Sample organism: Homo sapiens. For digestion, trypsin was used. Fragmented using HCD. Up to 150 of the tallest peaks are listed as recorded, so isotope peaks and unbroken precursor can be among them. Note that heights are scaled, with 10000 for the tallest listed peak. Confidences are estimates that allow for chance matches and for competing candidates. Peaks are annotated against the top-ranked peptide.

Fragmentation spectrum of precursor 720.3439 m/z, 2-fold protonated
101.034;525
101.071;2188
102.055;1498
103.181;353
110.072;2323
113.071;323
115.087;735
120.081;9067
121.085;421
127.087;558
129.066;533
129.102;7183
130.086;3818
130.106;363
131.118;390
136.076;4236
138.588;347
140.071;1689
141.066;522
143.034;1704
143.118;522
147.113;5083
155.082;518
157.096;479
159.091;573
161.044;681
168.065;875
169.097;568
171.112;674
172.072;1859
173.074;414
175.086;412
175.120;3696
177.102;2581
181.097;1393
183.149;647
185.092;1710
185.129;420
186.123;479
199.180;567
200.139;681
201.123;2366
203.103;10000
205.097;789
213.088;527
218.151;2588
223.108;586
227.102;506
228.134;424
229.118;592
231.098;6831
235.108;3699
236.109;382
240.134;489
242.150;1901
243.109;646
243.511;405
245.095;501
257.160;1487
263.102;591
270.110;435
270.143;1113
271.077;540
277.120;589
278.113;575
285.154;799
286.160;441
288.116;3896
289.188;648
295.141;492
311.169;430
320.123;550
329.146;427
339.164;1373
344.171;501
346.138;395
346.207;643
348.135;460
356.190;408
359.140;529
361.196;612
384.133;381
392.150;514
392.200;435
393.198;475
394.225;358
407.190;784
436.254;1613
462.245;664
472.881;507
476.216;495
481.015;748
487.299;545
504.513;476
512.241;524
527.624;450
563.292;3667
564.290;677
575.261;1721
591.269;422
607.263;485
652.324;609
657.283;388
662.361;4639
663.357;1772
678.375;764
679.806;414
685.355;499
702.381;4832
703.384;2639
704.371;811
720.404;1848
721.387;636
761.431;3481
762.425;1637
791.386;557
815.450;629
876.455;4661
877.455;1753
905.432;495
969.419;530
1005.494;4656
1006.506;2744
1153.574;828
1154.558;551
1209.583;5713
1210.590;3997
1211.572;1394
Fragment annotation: 102.06 imm. E, 120.08 imm. F, 121.09 imm. F M+1, 159.09 imm. W, 175.12 y1, 203.10 a2, 213.09 b2-H2O, 231.10 b2, 270.11 b3-H2O, 288.12 b3, 344.17 y2-NH3, 361.20 y2, 462.25 y3, 563.29 y4, 662.36 y5, 761.43 y6, 876.46 y7, 877.46 y7 M+1, 1005.49 y8, 1006.51 y8 M+1, 1209.58 y10, 1210.59 y10 M+1
Peptide: TEGFEDVVTTWR
Confidence: 0.99
Other candidates: none found
Modified residues: none
Molecular formula: C64H94N16O22
Precursor mass error: +0.3 ppm
Backbone bonds with an ion: 10 of 11
Protein's organism: Homo sapiens
Order not fixed by the main ion series: T1-E2